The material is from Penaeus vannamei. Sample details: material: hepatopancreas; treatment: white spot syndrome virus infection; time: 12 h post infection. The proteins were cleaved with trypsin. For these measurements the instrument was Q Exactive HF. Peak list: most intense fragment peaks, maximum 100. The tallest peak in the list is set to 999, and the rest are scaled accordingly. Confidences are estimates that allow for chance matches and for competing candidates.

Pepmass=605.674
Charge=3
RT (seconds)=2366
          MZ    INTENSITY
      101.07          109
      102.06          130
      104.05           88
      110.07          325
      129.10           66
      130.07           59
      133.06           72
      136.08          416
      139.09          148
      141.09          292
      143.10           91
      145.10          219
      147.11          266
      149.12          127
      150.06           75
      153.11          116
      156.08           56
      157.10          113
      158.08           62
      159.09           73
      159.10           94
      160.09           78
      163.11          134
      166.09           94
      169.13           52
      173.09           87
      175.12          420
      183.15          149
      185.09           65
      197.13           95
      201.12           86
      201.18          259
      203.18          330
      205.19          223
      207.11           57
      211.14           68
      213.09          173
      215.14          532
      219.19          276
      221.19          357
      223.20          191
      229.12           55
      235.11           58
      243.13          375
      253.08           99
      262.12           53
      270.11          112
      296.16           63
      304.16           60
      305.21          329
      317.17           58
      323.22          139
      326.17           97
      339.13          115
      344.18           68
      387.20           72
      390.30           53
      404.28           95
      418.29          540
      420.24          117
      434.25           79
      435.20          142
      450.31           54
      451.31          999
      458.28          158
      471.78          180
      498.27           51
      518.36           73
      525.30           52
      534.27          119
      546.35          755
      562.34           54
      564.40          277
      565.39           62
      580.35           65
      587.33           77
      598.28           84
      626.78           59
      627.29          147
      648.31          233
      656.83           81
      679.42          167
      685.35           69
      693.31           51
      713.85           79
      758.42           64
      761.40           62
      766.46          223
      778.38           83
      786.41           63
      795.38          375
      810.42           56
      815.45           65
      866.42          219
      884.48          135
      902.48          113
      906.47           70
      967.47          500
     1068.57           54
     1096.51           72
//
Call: (+304.21)-LQPDGSFSDLK(+304.21) (confident, 99%)
Calculated mass: 1814.0035 Da
Bond coverage: 9 of 10
From protein: Protein containing Polysaccharide lyase family 8, central (C7M84_023749, A0A3R7QLT7)
Residues: 54-64
Precursor neutral mass: 1814.000 Da
Specificity: one end was not made by the enzyme
Ion assignments: 451.31 [y1] | 546.35 [b2] | 418.29 [b1] | 305.21 [tag ion] | 564.40 [y2] | 766.46 [y4] | 679.42 [y3] | 884.48 [b6-H2O] | 902.48 [b6] | 270.11 [internal PDG] | 101.07 [imm(Q)] | 518.36 [a2] | 815.45 [b5] | 758.42 [b4] | 390.30 [a1]